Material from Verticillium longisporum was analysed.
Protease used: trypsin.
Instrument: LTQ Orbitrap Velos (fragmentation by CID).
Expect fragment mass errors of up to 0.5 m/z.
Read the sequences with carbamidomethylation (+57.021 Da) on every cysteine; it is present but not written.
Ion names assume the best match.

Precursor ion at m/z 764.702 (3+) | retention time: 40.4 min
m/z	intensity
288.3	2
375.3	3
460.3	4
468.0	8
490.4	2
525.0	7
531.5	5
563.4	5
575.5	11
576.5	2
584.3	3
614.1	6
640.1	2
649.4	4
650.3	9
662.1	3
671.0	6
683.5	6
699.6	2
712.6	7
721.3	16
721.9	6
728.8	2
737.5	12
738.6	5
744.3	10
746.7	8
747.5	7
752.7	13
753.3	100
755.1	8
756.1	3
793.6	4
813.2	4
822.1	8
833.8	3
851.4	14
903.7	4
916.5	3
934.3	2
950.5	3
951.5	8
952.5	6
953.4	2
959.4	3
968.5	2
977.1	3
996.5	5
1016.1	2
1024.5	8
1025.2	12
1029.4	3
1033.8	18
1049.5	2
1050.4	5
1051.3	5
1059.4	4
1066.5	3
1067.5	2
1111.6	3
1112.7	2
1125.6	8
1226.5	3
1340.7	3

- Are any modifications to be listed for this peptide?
  Negative.

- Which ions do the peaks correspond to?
  288.3  y2
375.3  y3
490.4  y4
563.4  b9(2+)
575.5  y10-H2O(2+)
584.3  y10(2+)
614.1  b10(2+)
650.3  y5
671.0  b11(2+)
737.5  y6
738.6  y6 13C
822.1  b14(2+)
851.4  y7
977.1  y16(2+)
996.5  b8
1033.8  y17(2+)
1066.5  y9
1067.5  y9 13C
1125.6  b9
1226.5  b10
1340.7  b11

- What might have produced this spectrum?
  LILEIHNYETNTNSCDSLR
Confidence in the match: 0.99

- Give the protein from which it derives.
  Glycoside hydrolase family 5 domain-containing protein (BN1723_012490, A0A0G4LIH6), residues 247 to 265; it is shared, with other genes numbering 5.